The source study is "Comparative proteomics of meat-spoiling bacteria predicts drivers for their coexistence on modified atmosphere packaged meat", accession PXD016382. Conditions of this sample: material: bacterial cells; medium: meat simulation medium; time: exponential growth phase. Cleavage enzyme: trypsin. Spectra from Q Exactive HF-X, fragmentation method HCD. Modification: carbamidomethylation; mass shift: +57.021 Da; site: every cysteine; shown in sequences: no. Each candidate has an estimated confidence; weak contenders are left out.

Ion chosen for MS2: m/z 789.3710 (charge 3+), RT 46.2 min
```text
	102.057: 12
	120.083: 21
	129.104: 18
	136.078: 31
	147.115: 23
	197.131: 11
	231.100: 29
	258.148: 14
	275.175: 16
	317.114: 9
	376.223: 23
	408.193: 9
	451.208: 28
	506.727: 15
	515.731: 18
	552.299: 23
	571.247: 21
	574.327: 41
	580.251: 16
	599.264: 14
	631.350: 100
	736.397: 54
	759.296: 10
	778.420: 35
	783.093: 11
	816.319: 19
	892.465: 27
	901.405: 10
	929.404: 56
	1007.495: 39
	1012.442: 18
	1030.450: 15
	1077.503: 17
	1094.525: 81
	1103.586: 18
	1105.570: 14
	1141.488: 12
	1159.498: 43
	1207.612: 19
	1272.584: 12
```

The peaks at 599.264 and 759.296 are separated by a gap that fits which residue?
The spacing comes out at 160.032. That corresponds to cysteine (C) with carbamidomethylation, residue mass 160.031.

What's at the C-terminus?
K = lysine.

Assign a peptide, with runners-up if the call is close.
GFQHECGITELSDNFGPTTQK
Match probability: 99%
Not ruled out: none close

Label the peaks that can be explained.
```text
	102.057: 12 imm E
	120.083: 21 imm F
	129.104: 18 y1-H2O
	136.078: 31 n/a
	147.115: 23 y1
	197.131: 11 n/a
	231.100: 29 int. TE
	258.148: 14 y2-NH3
	275.175: 16 y2
	317.114: 9 int. SDN
	376.223: 23 y3
	408.193: 9 n/a
	451.208: 28 n/a
	506.727: 15 b9-H2O(2+)
	515.731: 18 b9(2+)
	552.299: 23 n/a
	571.247: 21 b10-H2O(2+)
	574.327: 41 y5
	580.251: 16 b10(2+)
	599.264: 14 b5
	631.350: 100 y6
	736.397: 54 n/a
	759.296: 10 b6
	778.420: 35 y7
	783.093: 11 n/a
	816.319: 19 b7
	892.465: 27 y8
	901.405: 10 a8
	929.404: 56 b8
	1007.495: 39 y9
	1012.442: 18 b9-H2O
	1030.450: 15 b9
	1077.503: 17 y10-NH3
	1094.525: 81 y10
	1103.586: 18 n/a
	1105.570: 14 n/a
	1141.488: 12 b10-H2O
	1159.498: 43 b10
	1207.612: 19 y11
	1272.584: 12 b11
```

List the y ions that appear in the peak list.
y1, y2, y3, y5, y6, y7, y8, y9, y10 and y11.

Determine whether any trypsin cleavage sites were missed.
Count: 0.

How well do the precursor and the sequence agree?
The theoretical value, m/z 789.3621, yields a relative error of +11.3 ppm.